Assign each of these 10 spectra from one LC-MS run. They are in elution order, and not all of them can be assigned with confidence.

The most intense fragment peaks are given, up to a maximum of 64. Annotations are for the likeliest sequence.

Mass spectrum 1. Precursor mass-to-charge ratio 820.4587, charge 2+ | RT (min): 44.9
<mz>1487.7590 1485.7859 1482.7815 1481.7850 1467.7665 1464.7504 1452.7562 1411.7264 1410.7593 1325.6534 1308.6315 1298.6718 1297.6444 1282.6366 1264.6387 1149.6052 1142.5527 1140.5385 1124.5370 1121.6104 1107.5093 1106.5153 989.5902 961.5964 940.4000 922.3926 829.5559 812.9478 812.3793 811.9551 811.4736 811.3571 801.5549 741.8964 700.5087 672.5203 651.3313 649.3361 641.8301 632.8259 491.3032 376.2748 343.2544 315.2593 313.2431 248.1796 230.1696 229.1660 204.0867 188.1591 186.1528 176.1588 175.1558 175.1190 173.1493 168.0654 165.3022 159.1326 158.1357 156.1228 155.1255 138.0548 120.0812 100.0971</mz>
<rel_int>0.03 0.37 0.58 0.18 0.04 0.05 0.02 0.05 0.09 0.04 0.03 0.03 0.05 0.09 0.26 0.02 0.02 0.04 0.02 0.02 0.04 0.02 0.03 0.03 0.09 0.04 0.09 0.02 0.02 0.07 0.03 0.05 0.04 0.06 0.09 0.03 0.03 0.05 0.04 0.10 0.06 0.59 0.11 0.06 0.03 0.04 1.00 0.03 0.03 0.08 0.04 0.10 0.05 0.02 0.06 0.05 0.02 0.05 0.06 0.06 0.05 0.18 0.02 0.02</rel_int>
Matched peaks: 230.1696 [cleaved tag]; 315.2593 [a_1]; 343.2544 [b_1]; 376.2748 [y_1]; 491.3032 [y_2]; 632.8259 [b_6(2+)]; 649.3361 [y_6(2+)]; 651.3313 [y_3]; 672.5203 [a_2]; 700.5087 [b_2]; 801.5549 [a_3]; 811.3571 [y_4]; 811.9551 [p-NH3(2+)]; 829.5559 [b_3]; 922.3926 [y_5-H2O]; 940.4000 [y_5]; 989.5902 [b_4]; 1121.6104 [a_5]; 1149.6052 [b_5]; 1264.6387 [b_6]; 1297.6444 [y_6]
Rank 1: [+229.1629]-LK[+229.1629]EC[+57.0215]C[+57.0215]DK[+229.1629] (prob. 99%)
Calculated mass: 1638.9042 Da; Explained intensity: 50%; Species: Bos taurus; Neutral mass: 1638.903 Da

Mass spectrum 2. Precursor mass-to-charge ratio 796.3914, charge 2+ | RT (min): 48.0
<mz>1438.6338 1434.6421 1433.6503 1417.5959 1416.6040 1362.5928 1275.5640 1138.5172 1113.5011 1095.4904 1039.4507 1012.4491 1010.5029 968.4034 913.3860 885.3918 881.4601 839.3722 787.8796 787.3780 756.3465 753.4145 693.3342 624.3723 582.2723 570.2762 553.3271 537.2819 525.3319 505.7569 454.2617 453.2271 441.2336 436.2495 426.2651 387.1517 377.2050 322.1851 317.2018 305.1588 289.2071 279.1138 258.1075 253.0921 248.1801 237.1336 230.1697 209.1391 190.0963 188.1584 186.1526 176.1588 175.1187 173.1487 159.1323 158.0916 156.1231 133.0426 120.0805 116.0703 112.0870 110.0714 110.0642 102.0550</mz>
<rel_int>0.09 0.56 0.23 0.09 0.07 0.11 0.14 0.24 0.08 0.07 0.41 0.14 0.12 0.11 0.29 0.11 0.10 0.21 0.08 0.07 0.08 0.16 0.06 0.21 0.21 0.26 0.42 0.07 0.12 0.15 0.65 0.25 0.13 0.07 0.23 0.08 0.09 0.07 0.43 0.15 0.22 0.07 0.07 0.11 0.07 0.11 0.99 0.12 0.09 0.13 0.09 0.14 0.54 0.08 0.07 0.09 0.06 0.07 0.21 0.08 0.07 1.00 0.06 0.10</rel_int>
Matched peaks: 102.0550 [imm. E]; 110.0714 [imm. H]; 112.0870 [imm. R-NH3]; 120.0805 [imm. F]; 158.0916 [y_1-NH3]; 175.1187 [y_1]; 209.1391 [int HV-CO]; 230.1697 [cleaved tag]; 237.1336 [int HV]; 258.1075 [int EQ]; 279.1138 [int MF]; 289.2071 [a_1]; 305.1588 [y_2-NH3]; 317.2018 [b_1]; 322.1851 [y_2]; 377.2050 [b_5(2+)]; 387.1517 [int EQE]; 426.2651 [a_2]; 436.2495 [b_2-H2O]; 441.2336 [b_6(2+)]; 453.2271 [y_3]; 454.2617 [b_2]; 505.7569 [b_7(2+)]; 525.3319 [a_3]; 553.3271 [b_3]; 570.2762 [b_8(2+)]; 582.2723 [y_4]; 624.3723 [b_4]; 753.4145 [b_5]; 787.3780 [p-H2O(2+)]; 787.8796 [p-NH3(2+)]; 839.3722 [y_6]; 881.4601 [b_6]; 968.4034 [y_7]; 1010.5029 [b_7]; 1039.4507 [y_8]; 1138.5172 [y_9]; 1275.5640 [y_10]
Rank 1: [+229.1629]-SHVAEQEEMFR (prob. 99%)
Calculated mass: 1590.7663 Da; Explained intensity: 74%; Species: Bos taurus; Neutral mass: 1590.768 Da; Specificity: one end was not made by the enzyme

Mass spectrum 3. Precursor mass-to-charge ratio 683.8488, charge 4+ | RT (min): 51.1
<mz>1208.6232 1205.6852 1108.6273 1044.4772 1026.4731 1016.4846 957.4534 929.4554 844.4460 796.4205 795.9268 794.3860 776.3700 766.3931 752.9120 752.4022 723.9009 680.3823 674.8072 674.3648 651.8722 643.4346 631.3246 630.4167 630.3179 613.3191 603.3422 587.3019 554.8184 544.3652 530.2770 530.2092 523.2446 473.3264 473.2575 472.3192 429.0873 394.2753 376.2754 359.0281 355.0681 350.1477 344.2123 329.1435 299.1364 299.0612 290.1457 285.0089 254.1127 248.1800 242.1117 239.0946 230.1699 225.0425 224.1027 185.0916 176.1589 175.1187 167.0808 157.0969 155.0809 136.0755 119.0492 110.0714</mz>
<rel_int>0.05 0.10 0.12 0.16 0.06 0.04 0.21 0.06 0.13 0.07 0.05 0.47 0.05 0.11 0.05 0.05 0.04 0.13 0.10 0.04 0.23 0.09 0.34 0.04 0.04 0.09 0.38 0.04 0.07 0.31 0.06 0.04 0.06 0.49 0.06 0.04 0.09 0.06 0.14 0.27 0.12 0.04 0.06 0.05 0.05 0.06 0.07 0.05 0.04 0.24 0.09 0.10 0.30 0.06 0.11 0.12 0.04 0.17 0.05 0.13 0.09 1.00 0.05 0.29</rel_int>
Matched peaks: 110.0714 [imm. H]; 136.0755 [imm. Y]; 155.0809 [int GP]; 157.0969 [int SP-CO]; 167.0808 [int SP-H2O]; 185.0916 [int SP]; 224.1027 [int PSG-H2O]; 230.1699 [cleaved tag]; 242.1117 [int PSG]; 299.1364 [int GSGP]; 329.1435 [int SPSG]; 344.2123 [b_1]; 376.2754 [y_1]; 473.2575 [b_2]; 473.3264 [y_2]; 530.2770 [b_3]; 544.3652 [y_3]; 554.8184 [y_9(2+)]; 603.3422 [y_10(2+)]; 613.3191 [b_4-H2O]; 631.3246 [b_4]; 643.4346 [y_4]; 651.8722 [y_11(2+)]; 680.3823 [y_12(2+)]; 723.9009 [y_13(2+)]; 752.4022 [y_14(2+)]; 766.3931 [a_5]; 776.3700 [b_5-H2O]; 794.3860 [b_5]; 795.9268 [y_15(2+)]; 844.4460 [y_16(2+)]; 929.4554 [a_6]; 957.4534 [b_6]; 1016.4846 [a_7]; 1026.4731 [b_7-H2O]; 1044.4772 [b_7]; 1108.6273 [y_9]; 1205.6852 [y_10]
Rank 1: [+229.1629]-NEGTYYSPSGSGPPPSGSHVAPK[+229.1629] selected as M+1 (prob. 99%)
Calculated mass: 2730.3655 Da; Explained intensity: 76%; Species: Bos taurus; Neutral mass: 2731.366 Da (M+1 peak)

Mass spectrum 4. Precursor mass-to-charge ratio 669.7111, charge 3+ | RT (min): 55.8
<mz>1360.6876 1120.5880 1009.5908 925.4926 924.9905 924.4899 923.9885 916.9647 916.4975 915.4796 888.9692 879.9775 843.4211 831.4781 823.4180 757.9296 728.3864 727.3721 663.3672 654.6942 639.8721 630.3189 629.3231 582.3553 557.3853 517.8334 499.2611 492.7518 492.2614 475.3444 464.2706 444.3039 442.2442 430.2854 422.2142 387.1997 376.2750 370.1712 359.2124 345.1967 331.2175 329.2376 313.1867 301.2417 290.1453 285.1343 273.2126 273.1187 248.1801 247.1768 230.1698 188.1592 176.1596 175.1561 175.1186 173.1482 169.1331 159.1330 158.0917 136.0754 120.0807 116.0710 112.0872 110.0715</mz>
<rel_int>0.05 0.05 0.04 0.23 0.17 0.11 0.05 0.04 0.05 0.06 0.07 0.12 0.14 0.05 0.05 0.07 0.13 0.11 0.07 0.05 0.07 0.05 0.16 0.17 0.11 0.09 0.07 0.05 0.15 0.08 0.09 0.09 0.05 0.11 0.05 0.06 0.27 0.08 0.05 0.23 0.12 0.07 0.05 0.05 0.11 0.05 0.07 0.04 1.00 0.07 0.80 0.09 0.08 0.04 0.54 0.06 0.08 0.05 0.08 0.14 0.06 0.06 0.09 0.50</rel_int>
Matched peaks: 112.0872 [imm. R-NH3]; 136.0754 [imm. Y]; 158.0917 [y_1-NH3]; 175.1186 [y_1]; 230.1698 [cleaved tag]; 273.1187 [y_2-NH3]; 290.1453 [y_2]; 331.2175 [b_1]; 370.1712 [y_3-NH3]; 387.1997 [y_3]; 442.2442 [y_8(2+)]; 444.3039 [b_2]; 557.3853 [b_3]; 630.3189 [y_6]; 727.3721 [y_7]
Rank 1: [+229.1629]-TIIYASSRRPSGVPDR selected as M+3 (prob. 99%)
Calculated mass: 2003.1115 Da; Explained intensity: 31%; Species: Bos taurus; Neutral mass: 2006.111 Da (M+3 peak)

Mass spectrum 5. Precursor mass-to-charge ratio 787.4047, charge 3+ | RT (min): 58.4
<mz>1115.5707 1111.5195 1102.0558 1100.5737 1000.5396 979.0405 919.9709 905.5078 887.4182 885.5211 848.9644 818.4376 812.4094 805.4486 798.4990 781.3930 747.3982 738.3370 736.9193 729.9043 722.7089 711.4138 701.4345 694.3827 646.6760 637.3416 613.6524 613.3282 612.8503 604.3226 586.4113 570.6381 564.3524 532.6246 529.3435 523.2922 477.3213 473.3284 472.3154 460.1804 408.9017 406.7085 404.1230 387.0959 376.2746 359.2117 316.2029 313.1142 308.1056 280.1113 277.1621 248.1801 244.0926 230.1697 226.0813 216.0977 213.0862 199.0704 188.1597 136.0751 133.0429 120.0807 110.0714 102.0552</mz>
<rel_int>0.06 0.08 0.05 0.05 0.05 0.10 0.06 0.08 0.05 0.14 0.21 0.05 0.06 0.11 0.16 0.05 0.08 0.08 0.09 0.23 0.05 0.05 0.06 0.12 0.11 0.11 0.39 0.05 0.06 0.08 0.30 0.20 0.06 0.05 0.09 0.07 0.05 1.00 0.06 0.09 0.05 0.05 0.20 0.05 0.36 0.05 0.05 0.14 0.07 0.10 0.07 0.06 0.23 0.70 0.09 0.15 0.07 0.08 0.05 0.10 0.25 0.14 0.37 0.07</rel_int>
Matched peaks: 102.0552 [imm. E]; 110.0714 [imm. H]; 120.0807 [imm. F]; 133.0429 [imm. C(cam)]; 213.0862 [int PD]; 216.0977 [a_2]; 226.0813 [b_2-H2O]; 230.1697 [cleaved tag]; 244.0926 [b_2]; 280.1113 [int C[+57.0215]F-CO]; 308.1056 [int C[+57.0215]F]; 376.2746 [y_1]; 387.0959 [b_3-NH3]; 404.1230 [b_3]; 473.3284 [y_2]; 586.4113 [y_3]; 701.4345 [y_4]; 736.9193 [y_9(2+)]; 738.3370 [b_10(2+)]; 781.3930 [p-H2O(3+)]; 798.4990 [y_5]; 805.4486 [y_10(2+)]; 848.9644 [y_11(2+)]; 885.5211 [y_6]; 905.5078 [y_12(2+)]; 979.0405 [y_13(2+)]; 1000.5396 [y_7]; 1115.5707 [y_8]
Rank 1: NEC[+57.0215]FLSHK[+229.1629]DDSPDLPK[+229.1629] (prob. 99%)
Calculated mass: 2359.1884 Da; Explained intensity: 63%; Species: Bos taurus; Neutral mass: 2359.192 Da

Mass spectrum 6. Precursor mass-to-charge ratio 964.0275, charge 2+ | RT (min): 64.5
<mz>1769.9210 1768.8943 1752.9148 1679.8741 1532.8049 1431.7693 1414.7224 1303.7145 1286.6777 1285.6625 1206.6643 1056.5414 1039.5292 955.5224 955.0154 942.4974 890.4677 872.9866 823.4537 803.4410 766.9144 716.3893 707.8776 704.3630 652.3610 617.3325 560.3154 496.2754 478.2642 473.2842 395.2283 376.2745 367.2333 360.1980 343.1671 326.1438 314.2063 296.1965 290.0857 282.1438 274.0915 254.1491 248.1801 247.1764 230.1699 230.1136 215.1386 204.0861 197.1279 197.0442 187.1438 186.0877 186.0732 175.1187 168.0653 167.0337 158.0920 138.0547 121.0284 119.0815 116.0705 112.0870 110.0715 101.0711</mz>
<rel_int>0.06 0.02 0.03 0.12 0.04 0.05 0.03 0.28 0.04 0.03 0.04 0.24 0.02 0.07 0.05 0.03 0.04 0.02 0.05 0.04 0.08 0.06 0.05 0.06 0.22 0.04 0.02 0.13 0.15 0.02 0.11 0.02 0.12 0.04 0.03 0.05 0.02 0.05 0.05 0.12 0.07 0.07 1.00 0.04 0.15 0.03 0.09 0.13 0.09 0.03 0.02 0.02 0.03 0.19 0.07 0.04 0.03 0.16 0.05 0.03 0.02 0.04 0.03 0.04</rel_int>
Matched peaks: 101.0711 [imm. Q]; 112.0870 [imm. R-NH3]; 158.0920 [y_1-NH3]; 175.1187 [y_1]; 230.1699 [cleaved tag]; 343.1671 [y_3-NH3]; 360.1980 [y_3]; 473.2842 [y_4]; 560.3154 [y_5]; 617.3325 [y_6]; 704.3630 [y_7]; 803.4410 [y_8]; 890.4677 [y_9]; 955.0154 [p-H2O(2+)]; 955.5224 [p-NH3(2+)]; 1056.5414 [y_11-H2O]; 1206.6643 [b_10-NH3]; 1285.6625 [y_13-H2O]; 1752.9148 [b_16]
Rank 1: [+229.1629]-Q[-17.0265]AVLTQPSSVSGSLGQR (prob. 40%); or [+229.1629]-QAVLTQ[-17.0265]PSSVSGSLGQR (prob. 30%)
Localization is not certain.
Neutral mass: 1926.040 Da

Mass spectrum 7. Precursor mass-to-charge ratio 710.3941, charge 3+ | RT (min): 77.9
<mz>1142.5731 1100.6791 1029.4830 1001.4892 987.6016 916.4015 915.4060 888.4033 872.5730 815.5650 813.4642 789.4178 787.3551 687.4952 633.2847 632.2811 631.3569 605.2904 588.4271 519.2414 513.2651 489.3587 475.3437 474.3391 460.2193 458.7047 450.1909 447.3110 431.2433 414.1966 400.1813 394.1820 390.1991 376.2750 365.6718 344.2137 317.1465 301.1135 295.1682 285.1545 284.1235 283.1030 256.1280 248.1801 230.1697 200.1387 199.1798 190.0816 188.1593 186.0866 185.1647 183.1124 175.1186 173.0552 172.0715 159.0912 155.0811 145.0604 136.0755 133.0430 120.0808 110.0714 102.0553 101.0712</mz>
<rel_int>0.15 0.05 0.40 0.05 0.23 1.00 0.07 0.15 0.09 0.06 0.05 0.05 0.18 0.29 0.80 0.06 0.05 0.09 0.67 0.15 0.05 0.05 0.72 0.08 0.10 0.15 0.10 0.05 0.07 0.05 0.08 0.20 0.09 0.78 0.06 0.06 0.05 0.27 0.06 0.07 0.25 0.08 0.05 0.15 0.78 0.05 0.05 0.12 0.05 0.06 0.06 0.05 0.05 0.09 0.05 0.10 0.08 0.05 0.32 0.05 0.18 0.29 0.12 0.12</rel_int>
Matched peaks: 101.0712 [imm. Q]; 102.0553 [imm. E]; 133.0430 [imm. C(cam)]; 145.0604 [int N[+0.9840]G-CO]; 155.0811 [int PG]; 173.0552 [int N[+0.9840]G]; 186.0866 [int GQ]; 230.1697 [cleaved tag]; 284.1235 [int PGE]; 285.1545 [int GQV]; 301.1135 [int N[+0.9840]GQ]; 376.2750 [y_1]; 390.1991 [b_1]; 400.1813 [int N[+0.9840]GQV]; 414.1966 [int LN[+0.9840]GQ]; 475.3437 [y_2]; 519.2414 [b_2]; 588.4271 [y_3]; 605.2904 [a_3]; 633.2847 [b_3]; 687.4952 [y_4]; 787.3551 [b_5]; 872.5730 [y_6]; 888.4033 [a_6]; 916.4015 [b_6]; 987.6016 [y_7]; 1001.4892 [a_7]; 1029.4830 [b_7]; 1100.6791 [y_8]; 1142.5731 [b_8]
Rank 1: [+229.1629]-C[+57.0215]ENPGELLN[+0.9840]GQVIVK[+229.1629] (prob. 99%)
Calculated mass: 2128.1604 Da; Explained intensity: 72%; Species: Bos taurus; Neutral mass: 2128.160 Da

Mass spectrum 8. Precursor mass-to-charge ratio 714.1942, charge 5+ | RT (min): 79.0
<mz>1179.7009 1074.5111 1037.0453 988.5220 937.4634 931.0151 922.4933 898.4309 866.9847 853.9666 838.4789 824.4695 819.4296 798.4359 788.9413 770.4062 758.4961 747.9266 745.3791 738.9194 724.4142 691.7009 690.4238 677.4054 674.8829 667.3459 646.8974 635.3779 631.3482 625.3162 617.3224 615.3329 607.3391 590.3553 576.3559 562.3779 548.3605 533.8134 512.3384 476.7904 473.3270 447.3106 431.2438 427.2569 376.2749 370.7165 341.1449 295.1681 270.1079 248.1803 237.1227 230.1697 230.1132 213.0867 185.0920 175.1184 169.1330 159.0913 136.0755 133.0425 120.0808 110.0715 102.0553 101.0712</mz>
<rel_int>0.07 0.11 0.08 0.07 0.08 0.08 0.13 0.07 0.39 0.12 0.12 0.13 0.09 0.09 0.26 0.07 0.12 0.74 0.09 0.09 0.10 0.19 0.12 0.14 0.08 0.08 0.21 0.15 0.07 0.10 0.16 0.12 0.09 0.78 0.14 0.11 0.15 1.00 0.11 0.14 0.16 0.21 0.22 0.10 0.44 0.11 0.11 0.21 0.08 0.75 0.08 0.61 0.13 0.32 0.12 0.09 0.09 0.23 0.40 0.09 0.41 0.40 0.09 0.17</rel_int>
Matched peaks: 101.0712 [imm. Q]; 102.0553 [imm. E]; 110.0715 [imm. H]; 120.0808 [imm. F]; 175.1184 [y_1]; 230.1697 [cleaved tag]; 341.1449 [int PDQ]; 370.7165 [b_4(2+)]; 427.2569 [b_5(2+)]; 476.7904 [b_6(2+)]; 533.8134 [b_7(2+)]; 590.3553 [b_8(2+)]; 617.3224 [y_26(5+)]; 646.8974 [b_9(2+)]; 738.9194 [b_11-H2O(2+)]; 747.9266 [b_11(2+)]; 853.9666 [b_13(2+)]; 1179.7009 [b_8]
Rank 1: [+229.1629]-RPQELVNLLSDPDQGVEVTGHFETAK[+229.1629]AR selected as M+2 (prob. 85%)
Calculated mass: 3563.9102 Da; Explained intensity: 43%; Species: Bos taurus; Neutral mass: 3565.935 Da (M+2 peak)

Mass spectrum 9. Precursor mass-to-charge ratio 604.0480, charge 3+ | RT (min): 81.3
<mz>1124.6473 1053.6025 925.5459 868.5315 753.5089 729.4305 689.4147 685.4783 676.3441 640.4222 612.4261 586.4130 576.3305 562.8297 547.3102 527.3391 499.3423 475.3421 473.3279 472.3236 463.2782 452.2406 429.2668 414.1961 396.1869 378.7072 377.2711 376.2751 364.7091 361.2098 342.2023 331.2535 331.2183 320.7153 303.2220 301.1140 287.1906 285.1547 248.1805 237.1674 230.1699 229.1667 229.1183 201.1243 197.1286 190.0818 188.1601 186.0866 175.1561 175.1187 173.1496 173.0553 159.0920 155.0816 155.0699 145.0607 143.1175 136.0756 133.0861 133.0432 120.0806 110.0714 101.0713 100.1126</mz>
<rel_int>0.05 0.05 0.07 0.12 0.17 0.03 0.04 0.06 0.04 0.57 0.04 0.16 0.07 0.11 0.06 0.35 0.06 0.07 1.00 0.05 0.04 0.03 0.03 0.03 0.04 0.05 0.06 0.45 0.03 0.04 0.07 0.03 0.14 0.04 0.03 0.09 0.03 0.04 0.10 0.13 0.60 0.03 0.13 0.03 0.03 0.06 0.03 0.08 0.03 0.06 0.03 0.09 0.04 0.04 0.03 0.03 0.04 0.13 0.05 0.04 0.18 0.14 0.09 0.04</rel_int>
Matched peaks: 101.0713 [imm. Q]; 145.0607 [int N[+0.9840]G-CO]; 173.0553 [int N[+0.9840]G]; 186.0866 [int GQ]; 197.1286 [int PV]; 201.1243 [int LN[+0.9840]-CO]; 229.1183 [int LN[+0.9840]]; 230.1699 [cleaved tag]; 237.1674 [y_2(2+)]; 301.1140 [int N[+0.9840]GQ]; 303.2220 [a_1]; 331.2183 [b_1]; 342.2023 [int ILN[+0.9840]]; 376.2751 [y_1]; 414.1961 [int LN[+0.9840]GQ]; 473.3279 [y_2]; 499.3423 [a_3]; 527.3391 [b_3]; 586.4130 [y_3]; 612.4261 [a_4]; 640.4222 [b_4]; 685.4783 [y_4]; 753.5089 [b_5]; 868.5315 [b_6]; 925.5459 [b_7]; 1053.6025 [b_8]; 1124.6473 [b_9]
Rank 1: [+229.1629]-TPVILN[+0.9840]GQAVLPK[+229.1629] selected as M+1 (prob. 90%)
Calculated mass: 1808.1177 Da; Explained intensity: 71%; Species: Bos taurus; Neutral mass: 1809.122 Da (M+1 peak)

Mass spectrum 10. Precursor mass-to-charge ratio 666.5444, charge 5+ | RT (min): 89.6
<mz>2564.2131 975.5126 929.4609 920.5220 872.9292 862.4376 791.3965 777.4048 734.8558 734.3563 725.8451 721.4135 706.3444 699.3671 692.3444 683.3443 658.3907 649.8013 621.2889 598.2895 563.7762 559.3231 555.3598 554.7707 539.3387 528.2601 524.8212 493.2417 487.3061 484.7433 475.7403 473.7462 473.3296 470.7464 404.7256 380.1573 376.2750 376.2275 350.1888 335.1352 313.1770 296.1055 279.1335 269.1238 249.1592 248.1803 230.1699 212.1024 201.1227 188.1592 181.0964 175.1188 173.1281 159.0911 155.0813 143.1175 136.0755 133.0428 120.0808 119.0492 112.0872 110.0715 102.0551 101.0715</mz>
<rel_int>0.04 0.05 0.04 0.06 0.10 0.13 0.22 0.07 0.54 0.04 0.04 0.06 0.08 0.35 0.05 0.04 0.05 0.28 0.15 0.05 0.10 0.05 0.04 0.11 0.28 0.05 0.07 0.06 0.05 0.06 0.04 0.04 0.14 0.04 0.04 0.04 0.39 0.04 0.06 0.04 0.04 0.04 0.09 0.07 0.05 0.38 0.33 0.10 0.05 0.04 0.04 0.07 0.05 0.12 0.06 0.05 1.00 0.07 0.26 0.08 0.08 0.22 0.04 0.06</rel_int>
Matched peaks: 101.0715 [imm. Q]; 110.0715 [imm. H]; 133.0428 [imm. C(cam)]; 136.0755 [imm. Y]; 155.0813 [int GP]; 212.1024 [int PN]; 230.1699 [cleaved tag]; 269.1238 [int GPN]; 350.1888 [y_3(2+)]; 376.2750 [y_1]; 404.7256 [b_6(2+)]; 475.7403 [b_7-H2O(2+)]; 484.7433 [b_7(2+)]; 487.3061 [b_3]; 528.2601 [b_8(2+)]; 539.3387 [y_2]; 554.7707 [b_9-H2O(2+)]; 563.7762 [b_9(2+)]; 621.2889 [b_10(2+)]; 649.8013 [b_11(2+)]; 699.3671 [y_3]; 706.3444 [b_12(2+)]; 721.4135 [b_5]; 725.8451 [b_13-H2O(2+)]; 734.8558 [b_13(2+)]; 791.3965 [b_14(2+)]; 862.4376 [y_4]; 872.9292 [b_15(2+)]; 929.4609 [b_16(2+)]; 975.5126 [y_5]
Rank 1: [+229.1629]-SLGPHSC[+57.0215]SAN[+0.9840]GLGLYLVQGPNLYC[+57.0215]YK[+229.1629] selected as M+1 (prob. 90%)
Calculated mass: 3326.6834 Da; Explained intensity: 68%; Species: Bos taurus; Neutral mass: 3327.686 Da (M+1 peak)

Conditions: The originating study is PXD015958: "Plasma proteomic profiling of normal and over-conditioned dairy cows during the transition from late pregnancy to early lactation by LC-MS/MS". The sample was obtained from Bos taurus. Plasma proteins reduced (DTT), alkylated (IAA), acetone-precipitated, trypsin-digested, TMT 10plex labelled with a pooled internal standard (126); nano-LC C18 120 min gradient, Q Exactive Plus, positive mode, DDA Top8, HCD. Sample conditions: strain: Holstein; material: blood plasma. Enzyme used for proteolysis: trypsin. These spectra were measured on Q Exactive Plus.